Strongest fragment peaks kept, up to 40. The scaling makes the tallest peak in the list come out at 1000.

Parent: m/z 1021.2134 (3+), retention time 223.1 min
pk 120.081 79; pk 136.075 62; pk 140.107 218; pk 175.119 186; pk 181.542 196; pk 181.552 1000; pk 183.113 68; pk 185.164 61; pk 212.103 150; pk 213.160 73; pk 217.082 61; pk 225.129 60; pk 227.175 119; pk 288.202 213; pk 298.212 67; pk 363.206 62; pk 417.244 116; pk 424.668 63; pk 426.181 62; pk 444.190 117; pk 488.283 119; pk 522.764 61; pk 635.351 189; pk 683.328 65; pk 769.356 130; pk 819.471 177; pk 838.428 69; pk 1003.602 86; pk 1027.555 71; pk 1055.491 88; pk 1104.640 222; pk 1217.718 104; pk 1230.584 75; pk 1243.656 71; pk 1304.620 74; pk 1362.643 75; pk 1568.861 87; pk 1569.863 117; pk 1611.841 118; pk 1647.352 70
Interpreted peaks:
| m/z | ion |
|---|---|
| 175.119 | y1 |
| 288.202 | y2 |
| 417.244 | y3 |
| 488.283 | y4 |
| 635.351 | y5 |
| 819.471 | y6 |
| 1003.602 | y7 |
| 1104.640 | y8 |
| 1217.718 | y9 |
| 1568.861 | y12 |
| 213.160 | b2 |
| 185.164 | a2 |
| 444.190 | internal PNMT |
| 120.081 | Imm-F |
| 136.075 | Imm-Y |
| 1569.863 | y12 13C |
Top candidate: LVPNMTPEVVGEQVTSYLTK[Propionyl]K[Propionyl]FAELR
Certainty: low
Neutral mass: 3060.618 Da

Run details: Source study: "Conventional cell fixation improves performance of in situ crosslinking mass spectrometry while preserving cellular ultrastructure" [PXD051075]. Species in the dataset: Escherichia coli and Homo sapiens. Experimental condition: strain: A549; material: cells; treatment: no fixation; dose: 1 mM labeling reagent; time: 30 min labeling; medium: Ham's F-12K with 10% FBS. The peptides result from digestion with trypsin. Acquisition: HCD on Orbitrap Eclipse.